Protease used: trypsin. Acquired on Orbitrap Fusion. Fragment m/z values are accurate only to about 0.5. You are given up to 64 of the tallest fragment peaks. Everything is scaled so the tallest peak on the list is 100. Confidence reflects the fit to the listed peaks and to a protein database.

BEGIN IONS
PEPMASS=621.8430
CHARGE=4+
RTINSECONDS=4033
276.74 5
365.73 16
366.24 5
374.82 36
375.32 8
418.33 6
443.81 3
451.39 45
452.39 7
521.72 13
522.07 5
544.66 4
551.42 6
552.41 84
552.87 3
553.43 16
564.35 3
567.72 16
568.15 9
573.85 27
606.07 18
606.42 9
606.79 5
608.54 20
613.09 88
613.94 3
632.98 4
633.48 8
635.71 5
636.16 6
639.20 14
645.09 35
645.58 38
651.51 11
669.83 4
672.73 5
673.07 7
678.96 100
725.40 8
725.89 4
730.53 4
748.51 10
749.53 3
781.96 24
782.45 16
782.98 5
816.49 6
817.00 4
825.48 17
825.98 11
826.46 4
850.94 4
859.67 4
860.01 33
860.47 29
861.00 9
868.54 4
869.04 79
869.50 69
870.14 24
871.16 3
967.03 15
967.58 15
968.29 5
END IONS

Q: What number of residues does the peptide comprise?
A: A total of 17 residues.

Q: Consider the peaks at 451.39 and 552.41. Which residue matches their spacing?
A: The interval measures 101.02 and matches threonine (T), residue mass 101.05.

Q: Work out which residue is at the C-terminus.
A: Lysine (K)

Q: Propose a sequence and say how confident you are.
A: [+304.2071]-VYAC[+57.0215]EVTHQGLSSPVTK[+304.2071]
Estimated confidence: 99%
Other contenders: -

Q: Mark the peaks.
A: {"y2^2+": 276.74, "y4^2+": 374.82, "y5^2+": 418.33, "y1": 451.39, "y1 M+1": 452.39, "y2": 552.41, "b8^2+": 632.98, "y3": 651.51, "b10^2+": 725.40, "y4": 748.51, "y4 M+1": 749.53, "b11^2+": 781.96, "b12^2+": 825.48, "b13-H2O^2+": 860.01, "b13^2+": 869.04, "b15^2+": 967.03}

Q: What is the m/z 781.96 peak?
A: m/z: 781.96 | Ion: b11^2+ | Description: the first 11 residues (VYACEVTHQGL), charge 2+

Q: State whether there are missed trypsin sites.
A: It has none.

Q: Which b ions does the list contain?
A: b8, b10, b11, b12, b13 and b15.

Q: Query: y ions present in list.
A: y1, y2, y3, y4 and y5.